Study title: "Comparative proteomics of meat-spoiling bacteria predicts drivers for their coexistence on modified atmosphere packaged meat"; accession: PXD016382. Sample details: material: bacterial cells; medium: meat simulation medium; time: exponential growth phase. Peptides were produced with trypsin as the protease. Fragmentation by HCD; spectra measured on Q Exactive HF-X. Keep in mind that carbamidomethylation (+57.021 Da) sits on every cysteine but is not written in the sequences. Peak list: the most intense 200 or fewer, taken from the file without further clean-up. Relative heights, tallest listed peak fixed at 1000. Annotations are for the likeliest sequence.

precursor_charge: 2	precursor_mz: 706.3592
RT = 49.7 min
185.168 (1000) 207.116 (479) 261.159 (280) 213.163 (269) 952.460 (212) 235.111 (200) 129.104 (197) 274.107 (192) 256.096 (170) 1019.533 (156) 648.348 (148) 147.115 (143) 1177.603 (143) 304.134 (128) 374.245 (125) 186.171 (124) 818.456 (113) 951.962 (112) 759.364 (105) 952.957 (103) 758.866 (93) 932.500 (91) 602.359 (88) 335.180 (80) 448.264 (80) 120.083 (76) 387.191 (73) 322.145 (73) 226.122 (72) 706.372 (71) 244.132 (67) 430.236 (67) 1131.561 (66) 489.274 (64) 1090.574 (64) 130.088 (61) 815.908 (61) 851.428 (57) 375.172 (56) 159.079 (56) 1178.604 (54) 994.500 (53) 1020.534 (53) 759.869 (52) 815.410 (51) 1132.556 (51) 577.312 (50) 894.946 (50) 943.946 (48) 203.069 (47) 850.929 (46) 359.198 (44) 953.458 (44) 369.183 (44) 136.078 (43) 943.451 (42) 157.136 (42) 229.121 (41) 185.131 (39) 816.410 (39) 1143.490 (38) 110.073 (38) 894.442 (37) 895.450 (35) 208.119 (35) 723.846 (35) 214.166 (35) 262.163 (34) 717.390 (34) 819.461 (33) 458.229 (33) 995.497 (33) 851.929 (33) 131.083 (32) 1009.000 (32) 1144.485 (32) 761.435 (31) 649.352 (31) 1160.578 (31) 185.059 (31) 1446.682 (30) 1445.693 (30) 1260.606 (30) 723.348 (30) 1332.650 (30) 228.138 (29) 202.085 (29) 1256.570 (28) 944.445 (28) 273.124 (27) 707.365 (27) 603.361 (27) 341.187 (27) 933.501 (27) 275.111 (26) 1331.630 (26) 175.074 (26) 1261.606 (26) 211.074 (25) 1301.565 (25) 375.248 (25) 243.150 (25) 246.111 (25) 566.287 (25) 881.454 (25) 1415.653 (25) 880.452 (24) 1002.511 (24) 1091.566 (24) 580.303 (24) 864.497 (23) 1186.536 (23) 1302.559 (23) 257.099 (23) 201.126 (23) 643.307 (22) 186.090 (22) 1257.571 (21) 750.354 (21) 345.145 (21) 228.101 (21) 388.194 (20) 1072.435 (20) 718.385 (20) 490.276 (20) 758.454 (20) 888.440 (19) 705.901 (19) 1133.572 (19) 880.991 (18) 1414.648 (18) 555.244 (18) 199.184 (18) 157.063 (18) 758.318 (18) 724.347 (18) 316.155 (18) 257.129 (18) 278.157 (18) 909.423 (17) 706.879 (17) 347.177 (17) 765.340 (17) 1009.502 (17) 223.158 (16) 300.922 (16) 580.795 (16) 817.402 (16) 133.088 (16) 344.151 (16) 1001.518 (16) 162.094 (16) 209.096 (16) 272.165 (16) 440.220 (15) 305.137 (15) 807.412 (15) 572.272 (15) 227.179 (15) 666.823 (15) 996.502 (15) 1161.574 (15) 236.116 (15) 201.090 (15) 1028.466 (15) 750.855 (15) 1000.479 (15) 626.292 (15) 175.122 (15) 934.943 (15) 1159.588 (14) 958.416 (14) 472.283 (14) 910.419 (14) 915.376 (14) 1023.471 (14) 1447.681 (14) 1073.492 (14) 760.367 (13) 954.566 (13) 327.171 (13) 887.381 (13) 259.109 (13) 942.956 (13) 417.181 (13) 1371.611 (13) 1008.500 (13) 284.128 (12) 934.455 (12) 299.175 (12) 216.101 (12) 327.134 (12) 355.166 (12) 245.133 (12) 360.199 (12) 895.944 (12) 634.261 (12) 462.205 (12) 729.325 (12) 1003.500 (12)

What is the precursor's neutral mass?
Using (m/z − 1.00728) × 2, the mass is 1410.704 Da.

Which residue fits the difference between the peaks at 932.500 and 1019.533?
The interval measures 87.033 and matches serine (S), residue mass 87.032.

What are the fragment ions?
mz,ion
147.115,y1
278.157,y2
335.180,y3
448.264,y4
577.312,y5
648.348,y6
761.435,y7
818.456,y8
932.500,y9
1019.533,y10
1090.574,y11
1177.603,y12
235.111,b2
322.145,b3
129.104,y1-H2O
130.088,y1-NH3
1001.518,y10-H2O
1002.511,y10-NH3
1159.588,y12-H2O
1160.578,y12-NH3
580.303,y12-H2O^2
580.795,y12-NH3^2
304.134,b3-H2O
375.172,b4-H2O
462.205,b5-H2O
634.261,b7-NH3
817.402,b9-H2O
207.116,a2
228.101,int SAS-H2O
246.111,int SAS
259.109,int SNG
273.124,int ASN
120.083,imm(F)
208.119,a2+i
236.116,b2+i
305.137,b3-H2O+i
649.352,y6+i
819.461,y8+i
933.501,y9+i
1020.534,y10+i
1161.574,y12-NH3+i
1178.604,y12+i

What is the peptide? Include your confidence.
SFSASNGIAELGMK
Posterior probability: 99%